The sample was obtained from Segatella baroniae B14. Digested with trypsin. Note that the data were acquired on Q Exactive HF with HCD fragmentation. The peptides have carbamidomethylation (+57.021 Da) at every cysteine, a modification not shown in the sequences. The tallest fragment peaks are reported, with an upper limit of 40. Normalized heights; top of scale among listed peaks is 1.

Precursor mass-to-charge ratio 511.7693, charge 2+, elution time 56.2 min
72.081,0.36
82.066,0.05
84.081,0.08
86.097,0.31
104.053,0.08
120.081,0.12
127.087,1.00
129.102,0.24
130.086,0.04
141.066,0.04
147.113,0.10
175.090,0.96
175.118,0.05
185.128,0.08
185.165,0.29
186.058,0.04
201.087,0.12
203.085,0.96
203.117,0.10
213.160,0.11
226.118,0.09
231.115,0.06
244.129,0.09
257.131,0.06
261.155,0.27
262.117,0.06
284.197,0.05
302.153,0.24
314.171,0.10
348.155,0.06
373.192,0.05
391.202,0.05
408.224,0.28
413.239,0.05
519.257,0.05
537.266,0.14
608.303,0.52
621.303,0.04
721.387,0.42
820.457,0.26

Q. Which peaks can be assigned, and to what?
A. 147.113 = y1, 261.155 = y2, 408.224 = y3, 537.266 = y4, 608.303 = y5, 721.387 = y6, 820.457 = y7, 203.085 = b2, 302.153 = b3, 129.102 = y1-H2O, 130.086 = y1-NH3, 244.129 = y2-NH3, 519.257 = y4-H2O, 175.090 = a2, 185.128 = int(IA), 185.165 = int(VI-CO), 201.087 = int(AE), 213.160 = int(VI), 231.115 = int(MV), 262.117 = int(FN), 284.197 = int(VIA), 314.171 = int(IAE), 348.155 = int(AEF), 413.239 = int(VIAE), 72.081 = imm V, 84.081 = imm K-NH3, 86.097 = imm L/I, 104.053 = imm M, 120.081 = imm F

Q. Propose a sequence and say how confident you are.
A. AMVIAEFNK (prob. 0.99)

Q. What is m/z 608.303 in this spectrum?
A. m/z 608.303 is identified as y5, representing the last 5 residues (AEFNK), charge 1+.